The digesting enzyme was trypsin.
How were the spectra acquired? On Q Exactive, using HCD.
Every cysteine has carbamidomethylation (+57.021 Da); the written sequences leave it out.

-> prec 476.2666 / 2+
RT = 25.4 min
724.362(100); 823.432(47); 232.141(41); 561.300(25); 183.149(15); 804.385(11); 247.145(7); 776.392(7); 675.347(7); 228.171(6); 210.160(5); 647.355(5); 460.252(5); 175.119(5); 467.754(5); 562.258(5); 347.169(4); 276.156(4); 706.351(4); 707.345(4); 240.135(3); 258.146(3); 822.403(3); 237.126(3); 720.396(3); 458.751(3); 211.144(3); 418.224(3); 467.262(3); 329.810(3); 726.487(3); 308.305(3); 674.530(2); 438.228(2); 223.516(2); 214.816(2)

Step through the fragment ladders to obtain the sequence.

The precursor's neutral mass is 950.519 Da, given m/z 476.2666 and charge 2+.

Here is the y series, read from the C-terminus and starting from water plus a proton (19.018):
y1 175.119: +156.101 = R
y2 232.141: +57.022 = G
y3 347.169: +115.028 = D
y4 460.252: +113.083 = L/I
y5 561.300: +101.048 = T
y6 724.362: +163.062 = Y
y7 823.432: +99.070 = V
Step from the last y ion to MH+: 128.09 = K

With a proton (1.007) as the starting point, the b ladder from the N-terminus reads:
b2 228.171: +227.164 = a gap that may be K + V (this step gives no order)
b? 720.396: +492.225 = a gap of unknown composition
(MH+ - H2O) less the final b ion: 213.12 = a gap that may be G + R, or N + V (this step gives no order)

The peptide in the match is KVYTIDGR, at 950.519 Da by calculation. The mass differences alone cannot distinguish L from I.

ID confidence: confident
Peak labels: 724.362 y6 | 823.432 y7 | 232.141 y2 | 561.300 y5 | 228.171 b2 | 210.160 b2-H2O | 460.252 y4 | 175.119 y1 | 467.754 precursor-NH3²⁺ | 347.169 y3 | 706.351 y6-H2O | 720.396 b6 | 211.144 b2-NH3 | 467.262 precursor-H2O²⁺